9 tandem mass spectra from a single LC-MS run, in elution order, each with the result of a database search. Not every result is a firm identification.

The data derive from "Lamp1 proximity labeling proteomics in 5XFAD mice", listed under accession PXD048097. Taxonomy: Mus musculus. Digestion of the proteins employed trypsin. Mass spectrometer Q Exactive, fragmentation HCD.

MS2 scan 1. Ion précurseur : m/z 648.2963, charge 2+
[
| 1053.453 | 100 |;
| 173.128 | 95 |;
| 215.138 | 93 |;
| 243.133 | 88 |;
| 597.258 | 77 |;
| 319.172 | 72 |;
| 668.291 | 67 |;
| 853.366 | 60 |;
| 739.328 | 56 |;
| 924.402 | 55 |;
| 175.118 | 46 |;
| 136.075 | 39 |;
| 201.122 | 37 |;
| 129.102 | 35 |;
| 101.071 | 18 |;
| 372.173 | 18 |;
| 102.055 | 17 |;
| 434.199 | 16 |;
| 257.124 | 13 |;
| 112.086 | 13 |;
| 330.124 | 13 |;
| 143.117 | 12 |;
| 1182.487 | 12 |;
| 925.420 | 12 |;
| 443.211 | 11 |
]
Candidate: LEEGQATSW[+31.9898]SR 0.85
Identified fragments:
101.071: imm Q
102.055: imm E
112.086: imm R-NH3
175.118: y(1)
215.138: a(2)
243.133: b(2)
257.124: internal-GQA
372.173: b(3)
434.199: y(7) 2+
668.291: y(5)
739.328: y(6)
924.402: y(8)
1053.453: y(9)
1182.487: y(10)

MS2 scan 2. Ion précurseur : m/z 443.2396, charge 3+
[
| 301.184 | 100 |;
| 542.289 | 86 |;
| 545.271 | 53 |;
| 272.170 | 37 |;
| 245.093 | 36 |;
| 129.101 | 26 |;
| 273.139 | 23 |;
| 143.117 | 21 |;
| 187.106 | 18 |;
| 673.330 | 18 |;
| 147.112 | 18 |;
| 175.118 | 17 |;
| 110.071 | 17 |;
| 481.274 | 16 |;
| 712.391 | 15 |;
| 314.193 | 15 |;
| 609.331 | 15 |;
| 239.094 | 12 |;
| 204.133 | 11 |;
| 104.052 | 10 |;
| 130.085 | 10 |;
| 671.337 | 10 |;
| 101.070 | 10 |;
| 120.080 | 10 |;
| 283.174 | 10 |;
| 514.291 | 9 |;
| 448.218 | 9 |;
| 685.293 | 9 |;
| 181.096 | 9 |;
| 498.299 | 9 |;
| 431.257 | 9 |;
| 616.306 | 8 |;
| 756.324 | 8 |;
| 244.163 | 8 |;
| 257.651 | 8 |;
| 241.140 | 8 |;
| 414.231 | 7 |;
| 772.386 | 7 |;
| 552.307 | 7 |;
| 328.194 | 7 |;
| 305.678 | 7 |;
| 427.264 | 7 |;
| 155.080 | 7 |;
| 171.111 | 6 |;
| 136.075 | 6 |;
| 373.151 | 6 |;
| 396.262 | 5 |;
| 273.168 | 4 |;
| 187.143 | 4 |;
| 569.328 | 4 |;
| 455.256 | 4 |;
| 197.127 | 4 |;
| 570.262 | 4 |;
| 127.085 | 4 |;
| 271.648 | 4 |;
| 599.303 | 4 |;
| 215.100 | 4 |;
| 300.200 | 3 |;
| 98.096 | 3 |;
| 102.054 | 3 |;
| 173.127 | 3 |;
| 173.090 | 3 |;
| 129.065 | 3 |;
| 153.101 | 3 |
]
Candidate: DVK[+14.0157]GQIGAPM[+15.9949]PGK 0.85
Identified fragments:
101.070: imm Q
104.052: imm M
127.085: internal-PG-CO
129.065: internal-GA
129.101: y(1)-H2O
130.085: y(1)-NH3
143.117: internal-IG-CO
147.112: y(1)
155.080: internal-PG
171.111: internal-IG
187.106: a(2)
204.133: y(2)
215.100: b(2)
241.140: y(5)-CH4SO 2+
245.093: internal-PM[+15.9949]
271.648: b(5) 2+
273.139: y(5) 2+
283.174: y(3)-H2O
301.184: y(3)
328.194: internal-K[+14.0157]GQ
373.151: internal-GAPM[+15.9949]
414.231: b(4)
427.264: internal-VK[+14.0157]GQ
448.218: y(4)
481.274: y(5)-CH4SO
514.291: a(5)
542.289: b(5)
545.271: y(5)
552.307: y(6)-CH4SO
609.331: y(7)-CH4SO
616.306: y(6)
673.330: y(7)
712.391: b(7)

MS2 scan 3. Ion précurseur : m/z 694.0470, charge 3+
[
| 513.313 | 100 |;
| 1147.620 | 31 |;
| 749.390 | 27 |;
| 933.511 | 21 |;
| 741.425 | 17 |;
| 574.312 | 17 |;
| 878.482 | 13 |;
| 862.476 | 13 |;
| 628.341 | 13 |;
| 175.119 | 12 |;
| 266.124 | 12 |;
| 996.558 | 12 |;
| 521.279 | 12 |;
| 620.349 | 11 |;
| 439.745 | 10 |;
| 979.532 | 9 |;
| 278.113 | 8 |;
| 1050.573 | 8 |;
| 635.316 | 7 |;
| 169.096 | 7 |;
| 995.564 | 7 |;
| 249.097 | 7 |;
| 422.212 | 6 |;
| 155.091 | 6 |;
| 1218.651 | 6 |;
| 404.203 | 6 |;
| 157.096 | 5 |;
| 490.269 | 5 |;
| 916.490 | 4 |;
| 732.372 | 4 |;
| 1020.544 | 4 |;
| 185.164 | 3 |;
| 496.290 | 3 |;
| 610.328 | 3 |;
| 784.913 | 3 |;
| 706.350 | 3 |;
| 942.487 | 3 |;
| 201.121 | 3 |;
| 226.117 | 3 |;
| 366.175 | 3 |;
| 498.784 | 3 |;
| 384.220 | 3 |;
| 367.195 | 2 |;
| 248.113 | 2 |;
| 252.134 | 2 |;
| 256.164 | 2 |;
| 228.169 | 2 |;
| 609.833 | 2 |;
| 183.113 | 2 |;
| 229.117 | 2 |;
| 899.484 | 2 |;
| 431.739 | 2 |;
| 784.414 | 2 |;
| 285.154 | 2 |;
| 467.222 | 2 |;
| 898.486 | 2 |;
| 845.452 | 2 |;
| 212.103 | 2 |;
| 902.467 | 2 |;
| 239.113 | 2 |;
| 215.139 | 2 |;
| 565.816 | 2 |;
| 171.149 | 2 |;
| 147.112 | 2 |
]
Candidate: HQK[+27.9949]VVEIAPATHLDPQLR 0.90
Identified fragments:
169.096: internal-AP
175.119: y(1)
201.121: internal-VE-CO
226.117: internal-PQ
228.169: internal-K[+27.9949]V-CO
229.117: internal-VE
239.113: internal-TH
248.113: b(2)-H2O
249.097: b(2)-NH3
256.164: internal-K[+27.9949]V
266.124: b(2)
285.154: internal-QK[+27.9949]
366.175: internal-HLD
404.203: b(3)-H2O
422.212: b(3)
431.739: b(7) 2+
439.745: y(7) 2+
467.222: internal-THLD
490.269: y(8) 2+
496.290: y(4)-NH3
513.313: y(4)
521.279: b(4)
574.312: y(10) 2+
609.833: y(11) 2+
610.328: y(5)-H2O
620.349: b(5)
628.341: y(5)
635.316: internal-PATHLD
732.372: b(6)-NH3
741.425: y(6)
749.390: b(6)
784.414: b(14) 2+
784.913: b(14) 2+ iso1
845.452: b(7)-NH3
862.476: b(7)
878.482: y(7)
899.484: y(16)-NH3 2+
916.490: b(8)-NH3
933.511: b(8)
979.532: y(8)
1050.573: y(9)
1147.620: y(10)
1218.651: y(11)

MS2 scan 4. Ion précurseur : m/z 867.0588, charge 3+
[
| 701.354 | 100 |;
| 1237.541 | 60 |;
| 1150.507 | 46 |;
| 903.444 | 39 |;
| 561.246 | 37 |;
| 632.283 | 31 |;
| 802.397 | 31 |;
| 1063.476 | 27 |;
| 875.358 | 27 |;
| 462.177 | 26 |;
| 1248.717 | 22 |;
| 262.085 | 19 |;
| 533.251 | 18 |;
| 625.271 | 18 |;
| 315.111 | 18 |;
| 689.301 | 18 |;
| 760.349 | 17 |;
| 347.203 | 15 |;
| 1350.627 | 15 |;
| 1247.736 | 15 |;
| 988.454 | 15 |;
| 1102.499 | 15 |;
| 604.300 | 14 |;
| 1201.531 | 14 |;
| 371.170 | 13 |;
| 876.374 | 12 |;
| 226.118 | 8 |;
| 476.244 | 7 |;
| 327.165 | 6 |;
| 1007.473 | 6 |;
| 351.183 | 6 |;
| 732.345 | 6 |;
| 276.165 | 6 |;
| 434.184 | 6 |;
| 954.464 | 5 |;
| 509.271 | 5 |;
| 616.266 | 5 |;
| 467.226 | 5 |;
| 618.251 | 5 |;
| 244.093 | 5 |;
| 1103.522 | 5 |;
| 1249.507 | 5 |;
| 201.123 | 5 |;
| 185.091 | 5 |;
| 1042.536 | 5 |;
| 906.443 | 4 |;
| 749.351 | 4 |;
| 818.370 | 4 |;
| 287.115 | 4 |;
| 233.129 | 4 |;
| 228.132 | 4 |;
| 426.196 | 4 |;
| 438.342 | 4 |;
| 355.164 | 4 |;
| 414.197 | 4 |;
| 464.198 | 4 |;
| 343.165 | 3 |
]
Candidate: PGC[+57.0215]FVAGADINM[+15.9949]LSSC[+57.0215]TTPQEATR 0.99
Identified fragments:
201.123: internal-LS
226.118: internal-PQ
228.132: internal-IN
244.093: internal-GAD
262.085: internal-NM[+15.9949]
276.165: y(2)
287.115: a(3)
315.111: b(3)
327.165: internal-TPQ
347.203: y(3)
351.183: y(6) 2+
414.197: internal-ADIN
426.196: internal-PQEA
434.184: a(4)
462.177: b(4)
464.198: internal-GC[+57.0215]FV
476.244: y(4)
533.251: a(5)
561.246: b(5)
604.300: y(5)
632.283: b(6)
689.301: b(7)
701.354: y(6)
732.345: a(8)
760.349: b(8)
802.397: y(7)
875.358: b(9)
903.444: y(8)
988.454: b(10)
1063.476: y(9)
1102.499: b(11)
1150.507: y(10)
1237.541: y(11)
1350.627: y(12)

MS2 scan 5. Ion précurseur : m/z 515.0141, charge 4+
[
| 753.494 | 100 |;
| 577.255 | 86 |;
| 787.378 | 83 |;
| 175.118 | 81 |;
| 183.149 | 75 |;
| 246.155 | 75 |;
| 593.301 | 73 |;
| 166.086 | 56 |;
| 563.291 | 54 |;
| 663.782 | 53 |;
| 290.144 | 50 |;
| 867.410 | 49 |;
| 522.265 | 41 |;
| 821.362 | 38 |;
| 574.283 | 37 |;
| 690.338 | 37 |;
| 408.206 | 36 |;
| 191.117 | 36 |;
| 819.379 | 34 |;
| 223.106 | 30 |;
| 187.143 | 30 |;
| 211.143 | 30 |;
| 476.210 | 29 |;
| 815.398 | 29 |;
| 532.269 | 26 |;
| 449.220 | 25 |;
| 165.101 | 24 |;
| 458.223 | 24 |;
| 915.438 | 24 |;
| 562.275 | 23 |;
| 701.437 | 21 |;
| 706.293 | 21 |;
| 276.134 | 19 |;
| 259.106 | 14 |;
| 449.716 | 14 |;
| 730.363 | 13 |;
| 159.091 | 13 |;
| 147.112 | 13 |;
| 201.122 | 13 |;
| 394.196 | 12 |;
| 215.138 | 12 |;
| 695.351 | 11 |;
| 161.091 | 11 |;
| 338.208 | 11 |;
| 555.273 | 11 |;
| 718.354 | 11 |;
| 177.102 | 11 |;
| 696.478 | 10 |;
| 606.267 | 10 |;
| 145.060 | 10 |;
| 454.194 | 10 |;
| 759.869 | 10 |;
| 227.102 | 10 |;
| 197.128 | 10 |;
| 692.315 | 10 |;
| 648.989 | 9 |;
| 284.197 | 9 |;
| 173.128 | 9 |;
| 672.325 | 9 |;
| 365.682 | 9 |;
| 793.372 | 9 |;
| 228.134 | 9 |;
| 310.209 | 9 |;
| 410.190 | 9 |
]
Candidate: IPLSQEEIPLQGHAFEAR with a sodium ion in place of a proton (+21.982 Da); the site is not settled 0.90
Identified fragments:
173.128: internal-LS-CO
175.118: y(1)
183.149: a(2)
201.122: internal-LS
211.143: b(2)
246.155: y(2)
365.682: y(6) 2+
394.196: y(7) 2+
449.220: y(8)-H2O 2+
458.223: y(8) 2+
522.265: y(4)
555.273: internal-PLSQE
563.291: y(10) 2+
593.301: y(5)
695.351: y(12) 2+
706.293: internal-PLSQEE[+21.9819]
730.363: y(6)
759.869: y(13) 2+
787.378: y(7)
819.379: b(7)
867.410: y(15) 2+
915.438: y(8)

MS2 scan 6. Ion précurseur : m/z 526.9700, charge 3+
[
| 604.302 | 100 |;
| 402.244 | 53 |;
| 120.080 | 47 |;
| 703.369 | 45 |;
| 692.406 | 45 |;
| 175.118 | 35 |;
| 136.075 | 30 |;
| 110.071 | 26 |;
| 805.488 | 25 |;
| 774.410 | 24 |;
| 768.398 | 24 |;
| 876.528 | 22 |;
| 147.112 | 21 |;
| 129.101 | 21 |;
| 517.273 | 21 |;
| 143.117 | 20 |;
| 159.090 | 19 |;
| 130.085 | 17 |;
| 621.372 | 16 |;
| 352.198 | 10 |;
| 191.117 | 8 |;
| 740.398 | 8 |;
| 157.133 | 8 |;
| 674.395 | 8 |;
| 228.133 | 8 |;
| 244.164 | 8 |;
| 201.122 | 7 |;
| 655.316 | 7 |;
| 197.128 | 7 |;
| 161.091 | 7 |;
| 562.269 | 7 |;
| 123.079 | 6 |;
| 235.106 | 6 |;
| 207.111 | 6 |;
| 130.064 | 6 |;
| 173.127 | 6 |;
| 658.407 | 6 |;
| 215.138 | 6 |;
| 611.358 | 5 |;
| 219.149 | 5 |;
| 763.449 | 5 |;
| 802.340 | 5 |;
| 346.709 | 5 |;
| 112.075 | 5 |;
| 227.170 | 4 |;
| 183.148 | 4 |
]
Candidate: TLHIK[+27.9949]ALAVSDLNR 0.90
Identified fragments:
110.071: imm H
175.118: y(1)
197.128: b(2)-H2O
215.138: b(2)
228.133: internal-K[+27.9949]A
346.709: b(6) 2+
352.198: b(3)
402.244: y(3)
517.273: y(4)
604.302: y(5)
621.372: b(5)
674.395: b(6)-H2O
692.406: b(6)
703.369: y(6)
774.410: y(7)
805.488: b(7)
876.528: b(8)

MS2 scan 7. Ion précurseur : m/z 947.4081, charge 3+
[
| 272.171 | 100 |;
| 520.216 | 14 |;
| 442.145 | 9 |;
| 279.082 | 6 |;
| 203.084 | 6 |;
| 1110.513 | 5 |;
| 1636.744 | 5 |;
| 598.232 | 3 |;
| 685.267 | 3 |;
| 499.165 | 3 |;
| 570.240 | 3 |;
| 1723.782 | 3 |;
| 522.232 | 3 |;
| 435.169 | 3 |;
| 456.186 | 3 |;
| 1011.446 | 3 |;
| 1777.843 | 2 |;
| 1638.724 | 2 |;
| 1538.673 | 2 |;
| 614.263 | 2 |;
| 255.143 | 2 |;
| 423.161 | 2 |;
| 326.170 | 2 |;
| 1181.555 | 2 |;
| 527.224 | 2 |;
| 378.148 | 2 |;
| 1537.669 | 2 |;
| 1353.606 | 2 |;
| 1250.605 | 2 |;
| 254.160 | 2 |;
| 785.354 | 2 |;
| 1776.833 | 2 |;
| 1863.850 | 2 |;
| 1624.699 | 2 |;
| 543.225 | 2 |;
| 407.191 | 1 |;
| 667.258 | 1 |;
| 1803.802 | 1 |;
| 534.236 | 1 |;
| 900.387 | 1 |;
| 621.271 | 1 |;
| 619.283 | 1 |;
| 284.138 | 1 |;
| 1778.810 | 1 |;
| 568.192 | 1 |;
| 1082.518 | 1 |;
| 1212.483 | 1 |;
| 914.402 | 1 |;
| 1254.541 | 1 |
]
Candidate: M[+15.9949]MYGVSPWGDAPIDFENSAHVPC[+47.9847]PR 0.25; MM[+15.9949]YGVSPWGDAPIDFENSAHVPC[+47.9847]PR 0.15
The fragments leave the site open.
Identified fragments (first sequence):
254.160: y(2)-H2O
255.143: y(2)-NH3
272.171: y(2)
279.082: b(2)
284.138: internal-PW
326.170: internal-PID
378.148: b(3)-CH4SO
407.191: internal-YGVS
423.161: y(3)
435.169: b(4)-CH4SO
442.145: b(3)
456.186: internal-PWGD
499.165: b(4)
520.216: y(4)
527.224: internal-PWGDA
534.236: b(5)-CH4SO
570.240: y(10)-H2O 2+
598.232: b(5)
619.283: y(5)
621.271: b(6)-CH4SO
667.258: b(6)-H2O
685.267: b(6)
914.402: y(8)

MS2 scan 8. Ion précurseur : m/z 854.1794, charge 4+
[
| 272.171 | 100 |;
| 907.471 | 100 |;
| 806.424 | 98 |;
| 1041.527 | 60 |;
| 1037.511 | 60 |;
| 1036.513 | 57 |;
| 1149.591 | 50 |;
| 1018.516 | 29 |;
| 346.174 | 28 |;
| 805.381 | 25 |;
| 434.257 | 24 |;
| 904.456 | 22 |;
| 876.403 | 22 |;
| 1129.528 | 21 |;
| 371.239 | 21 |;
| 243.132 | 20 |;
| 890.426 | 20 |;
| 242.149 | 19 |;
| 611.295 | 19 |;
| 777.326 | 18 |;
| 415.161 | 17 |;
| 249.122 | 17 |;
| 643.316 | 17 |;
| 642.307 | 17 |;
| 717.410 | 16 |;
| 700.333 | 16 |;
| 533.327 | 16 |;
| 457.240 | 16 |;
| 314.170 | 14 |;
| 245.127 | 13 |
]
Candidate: GQYQEKPPLPFTPGMEFSGAVLETGTDVSTVK via the M+3 peak 0.60
Identified fragments:
243.132: internal-LE
245.127: internal-PF
249.122: internal-FT
346.174: internal-PFT
415.161: internal-PGME
434.257: y(4)
533.327: y(5)
806.424: y(8)
907.471: y(9)
1036.513: y(10)
1037.511: y(10) iso1
1041.527: b(9)
1149.591: y(11)

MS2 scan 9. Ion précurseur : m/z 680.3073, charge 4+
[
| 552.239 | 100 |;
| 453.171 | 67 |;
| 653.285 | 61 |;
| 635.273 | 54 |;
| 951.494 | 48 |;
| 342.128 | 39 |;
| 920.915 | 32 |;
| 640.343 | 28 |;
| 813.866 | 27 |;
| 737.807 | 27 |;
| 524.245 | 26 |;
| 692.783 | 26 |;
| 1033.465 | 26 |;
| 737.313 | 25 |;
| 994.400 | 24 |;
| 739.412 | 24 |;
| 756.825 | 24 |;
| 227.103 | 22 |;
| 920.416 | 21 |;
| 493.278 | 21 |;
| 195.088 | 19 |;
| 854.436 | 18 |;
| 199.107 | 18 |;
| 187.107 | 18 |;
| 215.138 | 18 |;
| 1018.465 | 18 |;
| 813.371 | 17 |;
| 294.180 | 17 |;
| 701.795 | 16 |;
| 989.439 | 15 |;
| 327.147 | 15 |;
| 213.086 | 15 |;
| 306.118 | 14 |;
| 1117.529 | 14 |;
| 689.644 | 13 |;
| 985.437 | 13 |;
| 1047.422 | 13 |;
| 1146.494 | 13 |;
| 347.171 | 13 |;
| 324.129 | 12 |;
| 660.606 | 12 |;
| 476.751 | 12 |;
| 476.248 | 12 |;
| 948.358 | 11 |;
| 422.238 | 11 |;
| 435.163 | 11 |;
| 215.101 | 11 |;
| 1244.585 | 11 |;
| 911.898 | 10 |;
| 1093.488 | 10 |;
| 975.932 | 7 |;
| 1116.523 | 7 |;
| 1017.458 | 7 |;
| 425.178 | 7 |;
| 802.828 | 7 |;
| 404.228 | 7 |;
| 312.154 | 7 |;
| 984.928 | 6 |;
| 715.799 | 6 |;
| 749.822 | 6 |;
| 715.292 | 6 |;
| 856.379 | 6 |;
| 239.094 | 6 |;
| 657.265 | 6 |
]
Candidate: none found